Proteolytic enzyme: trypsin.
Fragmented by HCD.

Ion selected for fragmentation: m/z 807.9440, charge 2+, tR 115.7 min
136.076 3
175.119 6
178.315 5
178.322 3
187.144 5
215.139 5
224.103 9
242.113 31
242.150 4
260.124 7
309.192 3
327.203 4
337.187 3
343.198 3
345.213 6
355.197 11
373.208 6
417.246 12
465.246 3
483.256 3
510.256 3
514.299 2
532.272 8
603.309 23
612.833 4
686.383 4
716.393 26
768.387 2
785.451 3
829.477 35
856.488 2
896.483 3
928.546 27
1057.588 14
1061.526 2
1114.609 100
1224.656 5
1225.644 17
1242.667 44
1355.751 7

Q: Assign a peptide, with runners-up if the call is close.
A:
1) GTTLQGEVLLADLER, 0.90

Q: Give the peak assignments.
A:
175.119 → y1
187.144 → int. TL-CO
215.139 → int. TL
242.113 → b3-H2O
242.150 → int. LQ
260.124 → b3
343.198 → int. TLQ
345.213 → a4
355.197 → b4-H2O
373.208 → b4
417.246 → y3
483.256 → b5-H2O
532.272 → y4
603.309 → y5
612.833 → y11-H2O 2+
716.393 → y6
768.387 → b8-H2O
829.477 → y7
928.546 → y8
1057.588 → y9
1114.609 → y10
1224.656 → y11-H2O
1225.644 → y11-NH3
1242.667 → y11
1355.751 → y12

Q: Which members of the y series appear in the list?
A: y1, y3, y4, y5, y6, y7, y8, y9, y10, y11 and y12.